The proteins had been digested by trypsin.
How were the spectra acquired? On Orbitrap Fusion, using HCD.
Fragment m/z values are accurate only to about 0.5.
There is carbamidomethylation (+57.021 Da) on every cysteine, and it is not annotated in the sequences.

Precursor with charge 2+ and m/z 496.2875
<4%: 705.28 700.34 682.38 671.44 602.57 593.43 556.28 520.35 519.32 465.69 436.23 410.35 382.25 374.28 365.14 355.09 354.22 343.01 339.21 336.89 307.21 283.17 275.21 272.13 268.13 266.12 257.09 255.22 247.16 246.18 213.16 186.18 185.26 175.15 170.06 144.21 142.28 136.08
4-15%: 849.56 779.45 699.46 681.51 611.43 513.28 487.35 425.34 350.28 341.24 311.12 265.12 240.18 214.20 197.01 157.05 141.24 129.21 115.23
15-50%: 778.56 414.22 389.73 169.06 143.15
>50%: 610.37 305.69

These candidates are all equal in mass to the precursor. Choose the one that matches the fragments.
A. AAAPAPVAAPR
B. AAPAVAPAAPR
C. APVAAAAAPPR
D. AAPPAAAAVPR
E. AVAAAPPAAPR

A, peptide AAAPAPVAAPR.

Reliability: high
What each peak is: 115.23 (a2), 143.15 (b2), 157.05 (y1-H2O), 186.18 (a3), 214.20 (b3), 272.13 (y2), 283.17 (a4), 305.69 (y6 2+), 311.12 (b4), 341.24 (y7 2+), 354.22 (a5), 382.25 (b5), 389.73 (y8 2+), 414.22 (y4), 425.34 (y9 2+), 487.35 (precursor-H2O 2+), 513.28 (y5), 593.43 (y6-NH3), 610.37 (y6), 611.43 (y6 M+1), 681.51 (y7), 682.38 (y7 M+1), 778.56 (y8), 779.45 (y8 M+1), 849.56 (y9)